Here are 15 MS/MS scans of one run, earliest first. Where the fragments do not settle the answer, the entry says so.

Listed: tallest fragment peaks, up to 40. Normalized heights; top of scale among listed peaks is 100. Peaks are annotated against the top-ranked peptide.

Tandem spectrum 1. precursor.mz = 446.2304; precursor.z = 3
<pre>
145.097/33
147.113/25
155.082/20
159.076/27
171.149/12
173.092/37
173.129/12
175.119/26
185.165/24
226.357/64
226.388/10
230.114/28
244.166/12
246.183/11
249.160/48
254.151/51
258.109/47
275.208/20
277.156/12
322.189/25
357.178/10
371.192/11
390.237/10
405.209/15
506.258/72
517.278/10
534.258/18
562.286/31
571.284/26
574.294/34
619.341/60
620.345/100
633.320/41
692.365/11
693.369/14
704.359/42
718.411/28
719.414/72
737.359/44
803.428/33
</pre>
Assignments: y1 = 147.113, y2 = 275.208, y3 = 390.237, y5 = 562.286, y8 = 803.428, b3 = 405.209, b4 = 534.258, b5 = 633.320, b6 = 704.359, a4 = 506.258
Leading candidate: [Carbamidomethyl]-YLAEVAAGDDKK (0.55); alternatively YLAE[Carbamidomethyl]VAAGDDKK (0.20)
Same sequence; the site is what is uncertain.

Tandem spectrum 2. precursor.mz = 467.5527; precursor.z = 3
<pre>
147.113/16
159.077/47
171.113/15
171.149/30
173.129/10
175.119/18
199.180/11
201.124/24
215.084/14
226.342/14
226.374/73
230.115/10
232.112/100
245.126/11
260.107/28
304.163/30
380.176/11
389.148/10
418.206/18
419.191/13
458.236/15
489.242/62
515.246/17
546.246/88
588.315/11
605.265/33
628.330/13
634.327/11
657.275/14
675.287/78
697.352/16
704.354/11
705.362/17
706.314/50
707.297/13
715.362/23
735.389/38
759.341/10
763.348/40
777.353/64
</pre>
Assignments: y1 = 175.119, b5 = 515.246, b6 = 628.330, b7 = 715.362, y2-NH3 = 245.126, y4-H3PO4 = 418.206, y5-H3PO4 = 489.242, y6-H3PO4 = 588.315, b7-H2O = 697.352, b12-NH3^2+ = 605.265
Leading candidate: KPSDSLSVAS[Phospho]SSR (0.85); alternatively KPSDSLSVASSS[Phospho]R (0.05); alternatively KPSDSLSVASS[Phospho]SR (0.05)
Same sequence; the site is what is uncertain.
Bond coverage: 4 of 12 | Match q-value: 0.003 | Organism: Homo sapiens

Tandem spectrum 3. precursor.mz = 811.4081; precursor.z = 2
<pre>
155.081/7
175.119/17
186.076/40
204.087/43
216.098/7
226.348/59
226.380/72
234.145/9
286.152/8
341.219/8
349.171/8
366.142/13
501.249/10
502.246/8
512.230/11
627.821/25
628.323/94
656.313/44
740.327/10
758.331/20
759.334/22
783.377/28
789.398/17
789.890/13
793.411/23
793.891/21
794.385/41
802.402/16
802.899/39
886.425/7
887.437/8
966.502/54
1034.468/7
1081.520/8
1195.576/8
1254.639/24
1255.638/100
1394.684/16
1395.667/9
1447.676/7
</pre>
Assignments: y1 = 175.119, y9 = 966.502, y10 = 1081.520, y11 = 1195.576, y14 = 1394.684, b7 = 656.313, b15 = 1447.676, y3-NH3 = 286.152, precursor-H2O^2+ = 802.402, precursor-NH3^2+ = 802.899
Leading candidate: GR[Methyl]GAANDSTQFTVAGR (0.40)

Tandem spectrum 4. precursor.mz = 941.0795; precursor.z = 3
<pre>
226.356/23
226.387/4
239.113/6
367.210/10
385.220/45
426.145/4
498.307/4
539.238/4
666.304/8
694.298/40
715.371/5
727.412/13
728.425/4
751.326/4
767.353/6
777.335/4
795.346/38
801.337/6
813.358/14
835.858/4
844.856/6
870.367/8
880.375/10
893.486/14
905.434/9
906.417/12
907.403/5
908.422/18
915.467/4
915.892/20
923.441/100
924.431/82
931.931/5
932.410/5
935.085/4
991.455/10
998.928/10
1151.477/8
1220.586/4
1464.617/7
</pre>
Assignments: y6 = 727.412, y8 = 991.455, y11 = 1220.586, b11 = 1151.477, b14 = 1464.617, b15^2+ = 801.337, b16^2+ = 844.856, b17^2+ = 880.375, b18^2+ = 915.892, y3-H2O = 385.220, y8-H3PO4 = 893.486, b16-H2O^2+ = 835.858, b20-H3PO4^2+ = 998.928, precursor-H3PO4^3+ = 908.422, precursor-H2O^3+ = 935.085
Leading candidate: SRDESASETSTPSEHSAAPS[Phospho]PQVEVR (0.90)
Bond coverage: 7 of 25 | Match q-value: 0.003 | Organism: Homo sapiens

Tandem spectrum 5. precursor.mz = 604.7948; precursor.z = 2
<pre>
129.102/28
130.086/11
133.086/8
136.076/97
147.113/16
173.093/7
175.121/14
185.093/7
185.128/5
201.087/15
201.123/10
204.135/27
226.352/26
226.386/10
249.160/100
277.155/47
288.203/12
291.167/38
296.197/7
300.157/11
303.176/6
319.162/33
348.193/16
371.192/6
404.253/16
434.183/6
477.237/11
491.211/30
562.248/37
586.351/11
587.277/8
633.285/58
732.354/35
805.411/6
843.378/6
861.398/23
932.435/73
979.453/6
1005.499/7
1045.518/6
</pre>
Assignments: y1 = 147.113, y2 = 319.162, y4 = 491.211, y5 = 562.248, y6 = 633.285, y7 = 732.354, y8 = 861.398, y9 = 932.435, y10 = 1045.518, b2 = 277.155, b3 = 348.193, b4 = 477.237, y1-H2O = 129.102, y1-NH3 = 130.086, a2 = 249.160, AE-CO internal = 173.093, LA internal = 185.128, AE internal = 201.087, AEV internal = 300.157, AEVA internal = 371.192, imm(Y) = 136.076
Leading candidate: YLAEVAAGDD[Carbamidomethyl]K (0.75)

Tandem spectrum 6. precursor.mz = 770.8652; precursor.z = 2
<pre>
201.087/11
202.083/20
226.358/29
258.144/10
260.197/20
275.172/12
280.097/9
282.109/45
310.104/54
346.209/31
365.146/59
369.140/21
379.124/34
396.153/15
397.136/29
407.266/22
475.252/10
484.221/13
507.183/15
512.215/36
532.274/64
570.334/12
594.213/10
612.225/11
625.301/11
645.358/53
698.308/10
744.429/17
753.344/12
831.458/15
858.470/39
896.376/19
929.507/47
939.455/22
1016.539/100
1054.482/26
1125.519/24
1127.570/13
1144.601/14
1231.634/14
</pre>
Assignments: y2 = 275.172, y3 = 346.209, y4 = 475.252, y5 = 532.274, y6 = 645.358, y7 = 744.429, y8 = 858.470, y9 = 929.507, y10 = 1016.539, y11 = 1144.601, y12 = 1231.634, b3 = 310.104, b4 = 397.136, b6 = 612.225, b9 = 896.376, y2-NH3 = 258.144, y11-NH3 = 1127.570, b4-H2O = 379.124, b5-H2O = 507.183, b6-H2O = 594.213, a3 = 282.109, a4 = 369.140, EA internal = 201.087
Leading candidate: D[Dehydrated]DPSQSANVLGEAQK (0.45); alternatively DD[Dehydrated]PSQSANVLGEAQK (0.45)
Same sequence; the site is what is uncertain.
Organism: Staphylococcus aureus

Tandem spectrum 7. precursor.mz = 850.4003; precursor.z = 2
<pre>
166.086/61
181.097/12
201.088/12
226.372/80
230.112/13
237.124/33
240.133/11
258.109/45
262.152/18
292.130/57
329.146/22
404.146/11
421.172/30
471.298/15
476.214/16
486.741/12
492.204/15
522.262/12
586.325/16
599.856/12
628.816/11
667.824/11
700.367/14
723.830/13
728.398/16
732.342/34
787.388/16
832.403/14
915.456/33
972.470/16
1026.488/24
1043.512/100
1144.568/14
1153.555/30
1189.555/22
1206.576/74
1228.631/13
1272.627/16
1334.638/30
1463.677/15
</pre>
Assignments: y1 = 166.086, y2 = 237.124, b4 = 471.298, b5 = 586.325, b6 = 700.367, b7 = 787.388, b8 = 915.456, b9 = 972.470, b9^2+ = 486.741, b10 = 1043.512, b10^2+ = 522.262, b11 = 1206.576, b12 = 1334.638, b12^2+ = 667.824, b13 = 1463.677, b13^2+ = 732.342, y4-H2O = 476.214, b2-NH3 = 240.133, b10-NH3 = 1026.488, b11-NH3 = 1189.555, b13-NH3^2+ = 723.830, EA internal = 201.088, QT internal = 230.112, QE internal = 258.109, YQ internal = 292.130, QEA internal = 329.146, YQE internal = 421.172
Leading candidate: KQTIDNSQGAYQEAF (0.99)
Bond coverage: 11 of 14 | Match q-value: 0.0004 | Organism: Homo sapiens

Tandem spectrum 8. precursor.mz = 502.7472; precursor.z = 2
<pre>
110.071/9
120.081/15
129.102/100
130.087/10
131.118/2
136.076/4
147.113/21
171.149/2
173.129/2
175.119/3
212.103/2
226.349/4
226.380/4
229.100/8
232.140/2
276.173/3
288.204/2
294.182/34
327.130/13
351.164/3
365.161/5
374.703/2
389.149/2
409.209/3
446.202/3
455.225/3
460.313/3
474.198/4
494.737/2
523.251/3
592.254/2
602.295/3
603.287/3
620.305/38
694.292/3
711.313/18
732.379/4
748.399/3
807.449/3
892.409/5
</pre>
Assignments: y1 = 147.113, y2 = 294.182, y3 = 409.209, y4 = 523.251, y5 = 620.305, y6 = 748.399, y6^2+ = 374.703, b6 = 711.313, y1-H2O = 129.102, y1-NH3 = 130.087, y2-H2O = 276.173, y5-H2O = 602.295, b6-NH3 = 694.292, a2 = 229.100, PN internal = 212.103, PND internal = 327.130, KPND internal = 455.225, PNDF internal = 474.198, imm(F) = 120.081
Leading candidate: C[Pyro-carbamidomethyl]IKPNDFK (0.75)

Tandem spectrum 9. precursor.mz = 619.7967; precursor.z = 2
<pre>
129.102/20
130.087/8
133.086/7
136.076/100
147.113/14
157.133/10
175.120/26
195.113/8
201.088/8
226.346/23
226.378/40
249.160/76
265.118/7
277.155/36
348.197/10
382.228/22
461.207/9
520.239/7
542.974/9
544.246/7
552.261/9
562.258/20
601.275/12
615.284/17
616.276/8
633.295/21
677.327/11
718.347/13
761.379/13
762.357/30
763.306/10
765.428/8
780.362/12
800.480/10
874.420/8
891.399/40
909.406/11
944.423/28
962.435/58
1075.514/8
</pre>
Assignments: y1 = 175.120, y4 = 461.207, y5 = 562.258, y6 = 633.295, y7 = 780.362, y8 = 891.399, y9 = 962.435, y10 = 1075.514, b2 = 277.155, b3 = 348.197, b6 = 677.327, y5-H2O = 544.246, y6-H2O = 615.284, y6-NH3 = 616.276, y7-H2O = 762.357, y9-H2O = 944.423, a2 = 249.160, imm(Y) = 136.076
Leading candidate: YLAE[Dehydrated]FATGNDR (0.75); alternatively YLAEFAT[Dehydrated]GNDR (0.05)
Same sequence; the site is what is uncertain.

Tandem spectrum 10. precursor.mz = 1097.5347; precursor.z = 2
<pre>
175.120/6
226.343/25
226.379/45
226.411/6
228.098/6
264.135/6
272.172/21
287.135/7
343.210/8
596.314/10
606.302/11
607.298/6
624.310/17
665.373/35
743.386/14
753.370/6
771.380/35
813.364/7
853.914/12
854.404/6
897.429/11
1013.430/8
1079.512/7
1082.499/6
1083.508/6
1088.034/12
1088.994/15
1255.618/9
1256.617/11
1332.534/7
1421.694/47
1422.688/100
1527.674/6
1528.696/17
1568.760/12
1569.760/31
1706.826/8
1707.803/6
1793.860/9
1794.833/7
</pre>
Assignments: y1 = 175.120, y3 = 343.210, y6 = 665.373, y9 = 1082.499, y12 = 1421.694, y13 = 1568.760, b3 = 287.135, b6 = 624.310, b7 = 771.380, b13 = 1527.674, b6-H2O = 606.302, b7-H2O = 753.370, a6 = 596.314, a7 = 743.386, precursor-NH3^2+ = 1088.034, y9 isotope = 1083.508, y12 isotope = 1422.688, y13 isotope = 1569.760
Leading candidate: ANTLSHFPIEC[Carbamidomethyl]QEPPQPAR via the M+2 peak (0.85)
Bond coverage: 7 of 18 | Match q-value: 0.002 | Organism: Homo sapiens

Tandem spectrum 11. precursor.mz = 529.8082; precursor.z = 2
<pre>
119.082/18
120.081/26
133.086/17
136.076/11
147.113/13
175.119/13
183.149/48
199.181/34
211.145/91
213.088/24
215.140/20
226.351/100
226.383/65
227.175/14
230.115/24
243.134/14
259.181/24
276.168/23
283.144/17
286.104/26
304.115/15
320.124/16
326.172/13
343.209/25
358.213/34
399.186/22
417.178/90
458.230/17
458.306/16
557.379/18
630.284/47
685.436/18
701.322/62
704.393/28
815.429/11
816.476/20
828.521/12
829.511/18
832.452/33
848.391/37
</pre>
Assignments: y1 = 175.119, y4 = 458.306, y5 = 557.379, y6 = 685.436, y7 = 816.476, b2 = 243.134, a2 = 215.140
Leading candidate: ELMQVVLAR (0.85)
Bond coverage: 5 of 8

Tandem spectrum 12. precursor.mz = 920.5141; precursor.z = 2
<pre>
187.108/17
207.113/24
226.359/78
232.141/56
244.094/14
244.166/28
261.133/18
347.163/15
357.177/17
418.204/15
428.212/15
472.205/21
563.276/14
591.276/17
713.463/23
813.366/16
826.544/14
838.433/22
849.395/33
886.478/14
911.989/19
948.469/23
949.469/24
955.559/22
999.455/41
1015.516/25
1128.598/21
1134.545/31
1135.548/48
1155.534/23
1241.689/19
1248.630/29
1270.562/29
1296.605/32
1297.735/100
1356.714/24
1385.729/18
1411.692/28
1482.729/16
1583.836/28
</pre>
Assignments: y2 = 232.141, y3 = 347.163, y4 = 418.204, y8 = 886.478, y9 = 1015.516, y10 = 1128.598, y11 = 1241.689, y12 = 1356.714, y14 = 1583.836, precursor-NH3^2+ = 911.989, AN[Deamidated]G internal = 244.094
Leading candidate: KQNLDLLEQLQVAN[Deamidated]GR (0.45)

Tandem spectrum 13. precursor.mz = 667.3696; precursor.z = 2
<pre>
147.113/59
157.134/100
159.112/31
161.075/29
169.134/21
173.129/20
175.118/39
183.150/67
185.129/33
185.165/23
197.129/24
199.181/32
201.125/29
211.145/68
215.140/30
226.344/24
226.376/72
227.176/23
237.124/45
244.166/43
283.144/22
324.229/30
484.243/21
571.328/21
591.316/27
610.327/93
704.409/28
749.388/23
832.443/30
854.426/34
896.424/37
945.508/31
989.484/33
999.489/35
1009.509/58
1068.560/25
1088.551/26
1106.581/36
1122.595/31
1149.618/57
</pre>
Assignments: y1 = 147.113, y6 = 749.388, y7 = 896.424, y8 = 1009.509, y9 = 1122.595, y10^2+ = 610.327, b2 = 211.145, b3 = 324.229, y8-CH4SO = 945.508, a2 = 183.150
Leading candidate: LPLLM[Oxidation]DTLC[Carbamidomethyl]LK via the M+1 peak (0.99)
Bond coverage: 6 of 10 | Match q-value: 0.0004 | Organism: Homo sapiens

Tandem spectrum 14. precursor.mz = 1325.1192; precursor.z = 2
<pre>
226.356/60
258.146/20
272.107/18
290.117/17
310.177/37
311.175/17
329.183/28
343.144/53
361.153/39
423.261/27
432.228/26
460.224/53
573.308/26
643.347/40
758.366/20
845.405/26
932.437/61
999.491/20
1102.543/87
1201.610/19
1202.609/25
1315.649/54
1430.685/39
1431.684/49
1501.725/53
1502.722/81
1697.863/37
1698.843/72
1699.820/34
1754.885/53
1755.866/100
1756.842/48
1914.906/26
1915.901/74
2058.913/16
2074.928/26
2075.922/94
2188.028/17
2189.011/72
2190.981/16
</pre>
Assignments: y2 = 310.177, y3 = 423.261, y5 = 643.347, y6 = 758.366, y7 = 845.405, y8 = 932.437, y10 = 1102.543, y11 = 1201.610, y12 = 1315.649, y13 = 1430.685, y14 = 1501.725, y18 = 1914.906, y19 = 2074.928, y20 = 2188.028, b3 = 290.117, b4 = 361.153, b5 = 460.224, b6 = 573.308, b3-H2O = 272.107, b4-H2O = 343.144, a5 = 432.228, SAV internal = 258.146, y11 isotope = 1202.609, y13 isotope = 1431.684, y14 isotope = 1502.722, y18 isotope = 1915.901, y19 isotope = 2075.922
Leading candidate: AMSAVLC[Carbamidomethyl]C[Carbamidomethyl]GPVADNVGLSSDGYLYK via the M+2 peak (0.99)
Bond coverage: 16 of 24 | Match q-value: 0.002 | Organism: Homo sapiens

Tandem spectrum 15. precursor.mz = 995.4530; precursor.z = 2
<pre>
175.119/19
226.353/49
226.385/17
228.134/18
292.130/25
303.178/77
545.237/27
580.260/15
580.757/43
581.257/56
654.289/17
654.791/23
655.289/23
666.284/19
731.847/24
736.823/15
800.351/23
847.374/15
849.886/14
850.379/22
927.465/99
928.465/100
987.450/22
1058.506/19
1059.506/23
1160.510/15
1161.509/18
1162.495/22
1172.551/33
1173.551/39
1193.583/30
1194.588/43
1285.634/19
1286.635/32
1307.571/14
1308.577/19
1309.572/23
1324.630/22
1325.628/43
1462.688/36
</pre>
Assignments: nothing assigned
Leading candidate: none found

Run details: Source organism: Homo sapiens. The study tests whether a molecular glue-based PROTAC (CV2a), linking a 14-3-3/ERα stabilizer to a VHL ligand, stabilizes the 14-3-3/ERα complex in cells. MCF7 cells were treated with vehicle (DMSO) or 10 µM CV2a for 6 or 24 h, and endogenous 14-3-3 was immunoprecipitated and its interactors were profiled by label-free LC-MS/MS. Conditions of this sample: strain: MCF7; material: cells; extract: pan-14-3-3 immunoprecipitation. Proteins were digested with trypsin. The spectra come from Orbitrap Exploris 480, and fragmentation was by HCD.